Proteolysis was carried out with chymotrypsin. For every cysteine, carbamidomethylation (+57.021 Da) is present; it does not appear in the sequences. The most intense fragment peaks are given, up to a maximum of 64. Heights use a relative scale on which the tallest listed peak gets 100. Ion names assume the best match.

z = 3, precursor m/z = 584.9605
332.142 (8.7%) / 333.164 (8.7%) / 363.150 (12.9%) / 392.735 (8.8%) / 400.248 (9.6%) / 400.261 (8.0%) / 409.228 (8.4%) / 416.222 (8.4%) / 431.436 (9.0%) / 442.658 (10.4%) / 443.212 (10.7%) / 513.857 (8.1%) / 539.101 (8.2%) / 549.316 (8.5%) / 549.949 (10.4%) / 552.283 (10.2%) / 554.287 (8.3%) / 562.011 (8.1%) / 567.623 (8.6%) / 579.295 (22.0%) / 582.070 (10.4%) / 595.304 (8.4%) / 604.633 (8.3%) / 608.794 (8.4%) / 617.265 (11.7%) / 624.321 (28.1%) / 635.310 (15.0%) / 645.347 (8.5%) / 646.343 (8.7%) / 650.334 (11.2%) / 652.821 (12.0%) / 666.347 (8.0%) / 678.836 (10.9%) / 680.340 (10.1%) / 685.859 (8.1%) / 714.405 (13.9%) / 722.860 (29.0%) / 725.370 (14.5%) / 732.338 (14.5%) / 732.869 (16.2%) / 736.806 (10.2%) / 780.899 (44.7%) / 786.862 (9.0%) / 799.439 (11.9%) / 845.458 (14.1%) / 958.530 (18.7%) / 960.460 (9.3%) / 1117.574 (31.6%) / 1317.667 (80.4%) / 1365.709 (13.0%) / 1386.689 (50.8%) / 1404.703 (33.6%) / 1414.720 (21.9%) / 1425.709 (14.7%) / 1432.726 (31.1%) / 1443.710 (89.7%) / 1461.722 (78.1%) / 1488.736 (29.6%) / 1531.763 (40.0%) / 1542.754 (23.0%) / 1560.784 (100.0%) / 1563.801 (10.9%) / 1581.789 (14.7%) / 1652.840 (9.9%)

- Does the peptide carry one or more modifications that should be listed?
  Negative.

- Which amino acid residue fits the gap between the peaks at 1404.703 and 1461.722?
  The observed gap, 57.019, agrees with the residue mass of glycine (G), 57.021.

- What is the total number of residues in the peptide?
  The peptide has 18 residues.

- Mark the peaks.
  y8: 635.310
b4: 400.261
b7 +KDA: 714.405
b8 +M: 845.458
b9 +I: 958.530
b11++ +CA: 595.304
b13 +GA: 1317.667
b14 +S: 1404.703
b15 +G: 1461.722
b16 +V: 1560.784
b16++: 780.899
b13-H2O++: 650.334
b14-H2O: 1386.689
b15-H2O: 1443.710
b15-NH3++: 722.860
b16-H2O: 1542.754
prec-NH3+++: 579.295

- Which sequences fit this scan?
    GTKIKDAMICAGASGVSS (99%)

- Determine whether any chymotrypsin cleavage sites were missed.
  There are none.

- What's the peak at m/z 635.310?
  Ion: y8. m/z: 635.310. Corresponds to the last 8 residues (AGASGVSS), charge 1+.

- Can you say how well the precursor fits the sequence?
  The deviation from the calculated m/z of 584.9588 is +2.9 ppm.